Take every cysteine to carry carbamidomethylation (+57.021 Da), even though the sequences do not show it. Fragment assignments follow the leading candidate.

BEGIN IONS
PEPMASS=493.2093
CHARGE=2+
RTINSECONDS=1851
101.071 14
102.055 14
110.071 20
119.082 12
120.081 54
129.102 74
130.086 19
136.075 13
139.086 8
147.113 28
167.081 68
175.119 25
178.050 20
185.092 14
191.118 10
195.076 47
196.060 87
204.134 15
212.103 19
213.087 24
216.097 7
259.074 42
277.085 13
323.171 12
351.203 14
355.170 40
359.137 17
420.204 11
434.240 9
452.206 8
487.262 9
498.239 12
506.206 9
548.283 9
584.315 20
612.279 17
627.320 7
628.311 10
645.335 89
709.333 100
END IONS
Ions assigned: y1 = 147.11, y2 = 204.13, y3 = 351.20, y4 = 498.24, y5 = 612.28, y6 = 709.33, y6 2+ = 355.17, b2 = 277.09, y1-H2O = 129.10, y1-NH3 = 130.09, y4-CH4SO = 434.24, y5-CH4SO = 548.28, y6-CH4SO = 645.34, y6-CH4SO 2+ = 323.17, b2-CH4SO = 213.09, b2-H2O = 259.07, a1 = 102.06, internal M(ox)PN = 359.14, internal PNM(ox)F = 506.21, imm F = 120.08
Peptide call: EM(ox)PNM(ox)FGK [very high, 99%]
Elemental formula: C41H64N10O14S2; Precursor mass error: -0.4 ppm; Bonds covered: 6 of 7; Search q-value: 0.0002; Protein match: EH domain-containing protein 4 (Ehd4, Q9EQP2); Residues: 320-327; Precursor neutral mass: 984.404 Da; Order not shown by the fragments: E1-M2

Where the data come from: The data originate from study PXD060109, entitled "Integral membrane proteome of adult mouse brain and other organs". Taxonomy: Mus musculus. Enzymatic digestion was performed using trypsin.